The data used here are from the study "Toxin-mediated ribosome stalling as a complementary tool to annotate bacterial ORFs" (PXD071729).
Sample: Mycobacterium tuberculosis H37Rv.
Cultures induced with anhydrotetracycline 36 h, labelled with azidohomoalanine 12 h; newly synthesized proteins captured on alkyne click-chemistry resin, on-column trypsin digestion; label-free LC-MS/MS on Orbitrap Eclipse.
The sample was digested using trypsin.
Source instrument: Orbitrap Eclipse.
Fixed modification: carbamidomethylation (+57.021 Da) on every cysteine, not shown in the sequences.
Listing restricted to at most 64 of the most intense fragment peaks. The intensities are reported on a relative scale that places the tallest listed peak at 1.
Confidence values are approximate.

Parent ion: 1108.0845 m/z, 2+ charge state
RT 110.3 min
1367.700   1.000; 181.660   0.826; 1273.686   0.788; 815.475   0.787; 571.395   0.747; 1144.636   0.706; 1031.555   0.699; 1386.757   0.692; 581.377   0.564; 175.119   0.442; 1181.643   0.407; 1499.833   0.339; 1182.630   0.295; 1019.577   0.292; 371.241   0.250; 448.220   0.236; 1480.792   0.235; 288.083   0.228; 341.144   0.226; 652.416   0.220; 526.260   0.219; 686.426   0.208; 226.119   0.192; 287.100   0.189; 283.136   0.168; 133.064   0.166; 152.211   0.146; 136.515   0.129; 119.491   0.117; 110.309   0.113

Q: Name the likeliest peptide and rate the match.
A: GEVSGSQALLELTDYAPLPVR - high, 99%

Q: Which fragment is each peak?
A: y1 at 175.12 | y3 at 371.24 | y5 at 581.38 | y6 at 652.42 | y7 at 815.48 | y9 at 1031.56 | y10 at 1144.64 | y11 at 1273.69 | y12 at 1386.76 | y13 at 1499.83